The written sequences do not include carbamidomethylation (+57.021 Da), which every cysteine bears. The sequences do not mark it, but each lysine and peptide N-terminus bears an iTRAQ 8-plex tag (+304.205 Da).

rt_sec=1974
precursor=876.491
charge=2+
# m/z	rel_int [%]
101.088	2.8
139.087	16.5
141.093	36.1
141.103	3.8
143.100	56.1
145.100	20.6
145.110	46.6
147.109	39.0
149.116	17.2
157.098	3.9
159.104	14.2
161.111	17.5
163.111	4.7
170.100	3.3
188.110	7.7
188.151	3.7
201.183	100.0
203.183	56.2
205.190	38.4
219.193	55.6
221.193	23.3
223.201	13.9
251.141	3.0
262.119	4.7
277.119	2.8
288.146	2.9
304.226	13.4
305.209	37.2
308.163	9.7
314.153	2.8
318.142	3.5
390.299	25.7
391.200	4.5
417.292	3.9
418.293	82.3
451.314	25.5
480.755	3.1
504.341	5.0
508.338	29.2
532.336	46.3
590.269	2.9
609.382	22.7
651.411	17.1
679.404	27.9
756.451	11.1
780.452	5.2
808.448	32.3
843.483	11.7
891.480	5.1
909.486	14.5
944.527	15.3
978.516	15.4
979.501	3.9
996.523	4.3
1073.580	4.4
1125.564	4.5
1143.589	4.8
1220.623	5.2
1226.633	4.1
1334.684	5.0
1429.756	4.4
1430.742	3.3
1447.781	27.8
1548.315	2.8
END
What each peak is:
451.314 → y1+ +K
508.338 → y2+ +G
609.382 → y3+ +T
756.451 → y4+ +F
843.483 → y5+ +S
944.527 → y6+ +T
1073.580 → y7+ +E
1220.623 → y8+ +F
1334.684 → y9+ +N
418.293 → b1+ +L
532.336 → b2+ +N
679.404 → b3+ +F
808.448 → b4+ +E
909.486 → b5+ +T
996.523 → b6+ +S
1143.589 → b7+ +F
891.480 → b5-H2O+
978.516 → b6-H2O+
979.501 → b6-NH3+
1226.633 → b8-H2O+
390.299 → a1+
504.341 → a2+
651.411 → a3+
780.452 → a4+
305.209 → intact tag
Rank 1: LNFETSFTGK
Estimated probability: 0.99
Modified residues: only the fixed ones; Chemical formula: C66[13C]14H126N18[15N]2O23; Calculated mass: 1750.9715 Da; Explained intensity: 40%; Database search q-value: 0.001; Source protein: Porin type major outer membrane protein (MAE_27990, B0JJH9); Protein positions: 231-240; Protein's organism: Microcystis aeruginosa; Precursor neutral mass: 1750.967 Da; Order not fixed by the main ion series: none

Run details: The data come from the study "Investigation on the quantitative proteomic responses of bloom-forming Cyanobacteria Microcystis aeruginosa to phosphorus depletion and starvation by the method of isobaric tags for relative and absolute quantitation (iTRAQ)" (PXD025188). The sample under study is from Microcystis aeruginosa. Experimental condition: strain: FACHB-905; material: cells; medium: BG-11 with varied phosphorus; time: 7 days; mixed conditions: phosphorus 5.4 mg/L (2 replicates), 0.054 mg/L (3 replicates), 0 mg/L (3 replicates); fraction: SCX fraction 7. Enzymatic digestion was performed using trypsin. Precursors were fragmented using HCD; instrument: Q Exactive HF.